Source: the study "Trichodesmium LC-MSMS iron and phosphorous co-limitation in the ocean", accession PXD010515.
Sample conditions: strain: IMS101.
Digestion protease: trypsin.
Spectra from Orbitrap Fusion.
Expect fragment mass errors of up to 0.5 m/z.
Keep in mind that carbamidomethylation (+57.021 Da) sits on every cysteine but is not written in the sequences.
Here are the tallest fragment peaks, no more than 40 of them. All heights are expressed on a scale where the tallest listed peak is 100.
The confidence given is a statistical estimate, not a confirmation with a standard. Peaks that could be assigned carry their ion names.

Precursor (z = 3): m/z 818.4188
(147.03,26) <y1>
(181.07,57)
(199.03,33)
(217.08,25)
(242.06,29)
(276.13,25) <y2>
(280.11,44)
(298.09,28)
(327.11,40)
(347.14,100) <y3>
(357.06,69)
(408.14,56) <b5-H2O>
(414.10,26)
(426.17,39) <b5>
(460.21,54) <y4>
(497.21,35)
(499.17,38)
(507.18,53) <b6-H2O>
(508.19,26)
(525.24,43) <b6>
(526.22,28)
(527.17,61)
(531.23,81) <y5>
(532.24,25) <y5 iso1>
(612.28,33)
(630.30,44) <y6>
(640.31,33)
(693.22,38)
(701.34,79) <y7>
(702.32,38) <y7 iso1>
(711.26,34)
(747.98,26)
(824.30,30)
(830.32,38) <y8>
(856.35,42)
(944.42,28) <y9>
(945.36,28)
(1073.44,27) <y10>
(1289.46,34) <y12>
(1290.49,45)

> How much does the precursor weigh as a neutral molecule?
2452.235 Da, from (m/z − 1.00728) × 3.

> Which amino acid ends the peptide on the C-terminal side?
Lysine (K).

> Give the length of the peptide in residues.
It contains 25 residues.

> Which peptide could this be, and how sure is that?
AGVPTVPGSDGLLTDENEAVAIAEK 0.99

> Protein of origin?
Biotin carboxylase (Tery_3707, Q10YA8), residues 127 to 151.

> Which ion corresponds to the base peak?
Peak at m/z 347.14, assigned y3: the last 3 residues (AEK), charge 1+.